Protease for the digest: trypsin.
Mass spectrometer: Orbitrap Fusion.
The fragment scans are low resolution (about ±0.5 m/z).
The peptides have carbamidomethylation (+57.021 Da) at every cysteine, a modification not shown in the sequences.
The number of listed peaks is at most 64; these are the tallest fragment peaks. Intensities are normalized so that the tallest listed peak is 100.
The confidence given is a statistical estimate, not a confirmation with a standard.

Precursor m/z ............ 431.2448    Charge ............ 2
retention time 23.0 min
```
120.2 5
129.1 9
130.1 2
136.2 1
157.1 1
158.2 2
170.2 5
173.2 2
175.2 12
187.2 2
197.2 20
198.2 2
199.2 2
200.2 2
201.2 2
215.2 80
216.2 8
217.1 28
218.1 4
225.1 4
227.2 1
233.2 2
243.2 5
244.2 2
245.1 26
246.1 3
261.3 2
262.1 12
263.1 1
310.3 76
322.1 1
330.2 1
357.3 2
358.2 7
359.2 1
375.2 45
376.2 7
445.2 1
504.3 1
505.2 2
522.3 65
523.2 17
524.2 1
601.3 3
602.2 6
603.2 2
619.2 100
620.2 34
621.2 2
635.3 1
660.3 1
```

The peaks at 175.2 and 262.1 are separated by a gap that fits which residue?
Measured gap 86.9 versus residue mass 87.0: a match to serine (S).

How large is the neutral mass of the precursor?
Using (m/z − 1.00728) × 2, the mass is 860.475 Da.

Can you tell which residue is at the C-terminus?
R = arginine.

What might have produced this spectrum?
EIPFISR, secure, 99%

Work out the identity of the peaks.
y1 = 175.2, y2 = 262.1, y3 = 375.2, y4 = 522.3, y5 = 619.2, y5^2+ = 310.3, b2 = 243.2, y2-17 = 245.1, y3-17 = 358.2, y4-17 = 505.2, y5-18 = 601.3, y5-17 = 602.2, b2-18 = 225.1, a2 = 215.2, immonium F = 120.2, y3-17 isotope = 359.2, y3 isotope = 376.2, y4 isotope = 523.2, y5-17 isotope = 603.2, y5 isotope = 620.2

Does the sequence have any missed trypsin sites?
None present.

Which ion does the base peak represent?
The peak at m/z 619.2 belongs to y5, i.e. the last 5 residues (PFISR), charge 1+.

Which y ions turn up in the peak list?
y1, y2, y3, y4 and y5.